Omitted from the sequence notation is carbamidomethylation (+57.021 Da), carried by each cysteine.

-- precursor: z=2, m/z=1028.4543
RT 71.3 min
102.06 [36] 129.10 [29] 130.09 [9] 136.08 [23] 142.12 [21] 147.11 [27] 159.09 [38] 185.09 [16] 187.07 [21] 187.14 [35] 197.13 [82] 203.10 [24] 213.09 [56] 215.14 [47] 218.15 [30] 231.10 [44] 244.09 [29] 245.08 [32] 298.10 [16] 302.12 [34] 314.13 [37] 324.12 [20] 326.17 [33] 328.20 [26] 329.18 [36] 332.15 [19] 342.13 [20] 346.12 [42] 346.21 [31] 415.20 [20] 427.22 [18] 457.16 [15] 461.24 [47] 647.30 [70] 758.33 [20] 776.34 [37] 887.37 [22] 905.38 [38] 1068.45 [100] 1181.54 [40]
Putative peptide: LTETEDWLYEEGEDQAK (very strong, 99%)
Molecular formula: C89H130N20O36 | Mass error: -0.8 ppm | Explained intensity: 89% | From protein: Heat shock protein 105 kDa (HSPH1, Q92598) | Position in protein: 669-685 | Order taken from the database: L1-T2, E3-W7, G12-E13
Explained peaks: 102.06 is immonium E, 129.10 is y(1)-H2O, 130.09 is y(1)-NH3, 136.08 is immonium Y, 147.11 is y(1), 159.09 is immonium W, 187.07 is EG internal, 187.14 is a(2), 197.13 is b(2)-H2O, 203.10 is TE-CO internal, 213.09 is TE-H2O internal, 215.14 is b(2), 218.15 is y(2), 231.10 is TE internal, 244.09 is DQ internal, 245.08 is ED internal, 314.13 is TET-H2O internal, 326.17 is b(3)-H2O, 328.20 is y(3)-H2O, 329.18 is y(3)-NH3, 332.15 is TET internal, 346.12 is TED internal, 346.21 is y(3), 415.20 is DWL internal, 427.22 is b(4)-H2O, 461.24 is y(4), 647.30 is y(6), 758.33 is y(7)-H2O, 776.34 is y(7), 887.37 is y(8)-H2O, 905.38 is y(8), 1068.45 is y(9), 1181.54 is y(10)

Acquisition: organism=Homo sapiens. The sample: material: primary macrophages; treatment: influenza A virus infection (H3N2 Udorn); time: 6 h; extract: phosphopeptide enrichment (iron affinity); method: Q Exactive positive DDA top10 HCD, 110 min gradient. The experiment used HCD for fragmentation.